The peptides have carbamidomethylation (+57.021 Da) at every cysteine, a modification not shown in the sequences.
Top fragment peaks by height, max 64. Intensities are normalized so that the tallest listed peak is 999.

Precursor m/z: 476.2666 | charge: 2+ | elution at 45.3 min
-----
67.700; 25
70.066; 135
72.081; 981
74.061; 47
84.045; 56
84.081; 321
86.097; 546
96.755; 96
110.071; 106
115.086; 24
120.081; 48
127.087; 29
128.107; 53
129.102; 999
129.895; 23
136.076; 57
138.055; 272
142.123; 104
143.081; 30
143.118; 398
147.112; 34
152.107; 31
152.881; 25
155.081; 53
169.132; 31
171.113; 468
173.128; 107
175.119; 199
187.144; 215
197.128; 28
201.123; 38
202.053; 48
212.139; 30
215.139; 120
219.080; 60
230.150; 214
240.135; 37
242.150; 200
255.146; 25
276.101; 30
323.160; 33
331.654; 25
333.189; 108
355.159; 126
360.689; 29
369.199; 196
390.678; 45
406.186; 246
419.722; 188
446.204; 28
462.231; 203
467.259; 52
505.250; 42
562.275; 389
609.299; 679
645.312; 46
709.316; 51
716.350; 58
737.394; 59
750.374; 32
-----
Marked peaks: 175.119 (y1 +R); 333.189 (y3 +AS); 462.231 (y4 +E); 609.299 (y5 +F); 737.394 (y6 +K); 369.199 (y6^2); 419.722 (y7^2 +T); 215.139 (b2 +LT); 360.689 (y6-NH3^2); 197.128 (b2-H2O); 187.144 (a2); 467.259 (prec-H2O^2); 74.061 (imm. T); 84.045 (imm. E-H2O); 84.081 (imm. K-NH3); 86.097 (imm. L/I); 120.081 (imm. F)
Sequences that fit:
1. LTKFEASR: very high, 99%
Modified residues: none; Elemental formula: C42H70N12O13; Matched intensity: 34%; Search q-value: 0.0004; Protein: Large ribosomal subunit protein uL29 (TRIADDRAFT_35487, B3RP19); Neutral mass: 950.519 Da
Further peaks fit a co-eluting peptide: VAAM[Oxidation]GVACR, 2+, precursor 475.73. Ions: 171.113 (b2); 242.150 (b3); 406.186 (y3); 446.204 (b5); 562.275 (y5); 709.316 (y6)

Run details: The sample derives from Trichoplax sp. H2. Proteolysis was carried out with trypsin. Spectra were recorded on Q Exactive using HCD fragmentation.